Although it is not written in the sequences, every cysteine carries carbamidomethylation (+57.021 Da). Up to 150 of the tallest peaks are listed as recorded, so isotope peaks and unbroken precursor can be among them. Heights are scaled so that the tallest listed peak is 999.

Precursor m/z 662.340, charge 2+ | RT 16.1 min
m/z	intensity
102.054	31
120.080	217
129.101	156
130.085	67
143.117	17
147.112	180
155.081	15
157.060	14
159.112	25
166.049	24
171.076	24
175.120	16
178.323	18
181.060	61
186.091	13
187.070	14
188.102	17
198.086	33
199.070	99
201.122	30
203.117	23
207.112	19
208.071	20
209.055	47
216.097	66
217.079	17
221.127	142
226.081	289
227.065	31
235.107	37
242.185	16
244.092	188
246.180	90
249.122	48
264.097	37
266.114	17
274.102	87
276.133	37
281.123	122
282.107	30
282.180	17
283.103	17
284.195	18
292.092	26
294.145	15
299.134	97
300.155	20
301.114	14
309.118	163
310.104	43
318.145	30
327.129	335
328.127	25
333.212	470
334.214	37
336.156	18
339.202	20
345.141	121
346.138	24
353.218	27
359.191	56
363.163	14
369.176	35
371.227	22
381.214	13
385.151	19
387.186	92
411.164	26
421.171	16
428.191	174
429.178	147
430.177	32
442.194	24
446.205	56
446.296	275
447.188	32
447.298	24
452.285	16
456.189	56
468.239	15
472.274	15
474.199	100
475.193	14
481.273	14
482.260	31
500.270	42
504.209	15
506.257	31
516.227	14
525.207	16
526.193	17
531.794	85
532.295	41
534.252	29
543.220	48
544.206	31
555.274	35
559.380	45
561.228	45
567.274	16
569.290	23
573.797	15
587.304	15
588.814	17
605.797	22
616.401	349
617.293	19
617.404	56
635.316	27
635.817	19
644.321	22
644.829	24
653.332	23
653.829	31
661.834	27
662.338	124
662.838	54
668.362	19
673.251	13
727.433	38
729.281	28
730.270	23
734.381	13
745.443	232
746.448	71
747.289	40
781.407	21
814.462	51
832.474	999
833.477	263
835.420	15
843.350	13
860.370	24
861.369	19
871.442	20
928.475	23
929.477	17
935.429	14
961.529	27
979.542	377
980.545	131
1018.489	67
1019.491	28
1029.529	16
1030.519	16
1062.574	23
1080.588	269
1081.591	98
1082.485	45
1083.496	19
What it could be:
* ENTFSEGIISVK [confident, 99%]
Modifications: none
Formula: C58H94N14O21
Explained intensity: 71%
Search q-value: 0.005
Protein match: RNA binding S1 (MMP1127, Q6LY64)
Residues: 180-191
Precursor neutral mass: 1322.665 Da
Peak assignments: a1 102.054 | imm F 120.080 | y1-H2O 129.101 | y1-NH3 130.085 | y1 147.112 | EG internal 187.070 | SE-H2O internal 199.070 | IS internal 201.122 | FS-CO internal 207.112 | a2 216.097 | SE internal 217.079 | TF-CO internal 221.127 | b2-H2O 226.081 | b2-NH3 227.065 | FS internal 235.107 | b2 244.092 | y2 246.180 | TF internal 249.122 | SEG internal 274.102 | GII internal 284.195 | EGI internal 300.155 | TFS-H2O internal 318.145 | b3-H2O 327.129 | y3 333.212 | y3 isotope 334.214 | TFS internal 336.156 | b3 345.141 | NTF internal 363.163 | GIIS internal 371.227 | SEGI internal 387.186 | FSEG internal 421.171 | y4 446.296 | y4 isotope 447.298 | b4-H2O 474.199 | y9-H2O 2+ 481.273 | y10-H2O 2+ 531.794 | y10-H2O 2+ isotope 532.295 | y5 559.380 | b5-H2O 561.228 | y11-H2O 2+ 588.814 | y6 616.401 | y6 isotope 617.404 | prec-H2O 2+ 653.332 | prec-NH3 2+ 653.829 | prec 2+ 662.338 | prec 2+ isotope 662.838 | y7-H2O 727.433 | y7 745.443 | y7 isotope 746.448 | b7-H2O 747.289 | y8-H2O 814.462 | y8 832.474 | y8 isotope 833.477 | b8-H2O 860.370 | b8-H2O isotope 861.369 | y9-H2O 961.529 | y9 979.542 | y9 isotope 980.545 | y10-H2O 1062.574 | y10 1080.588 | y10 isotope 1081.591

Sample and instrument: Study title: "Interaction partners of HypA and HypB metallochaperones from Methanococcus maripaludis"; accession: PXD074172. The sample was prepared from Methanococcus maripaludis. Recorded for this sample: material: Strep-Tactin affinity-purified protein complexes. The protein sample was treated with trypsin for digestion. Spectra from Orbitrap Fusion Lumos.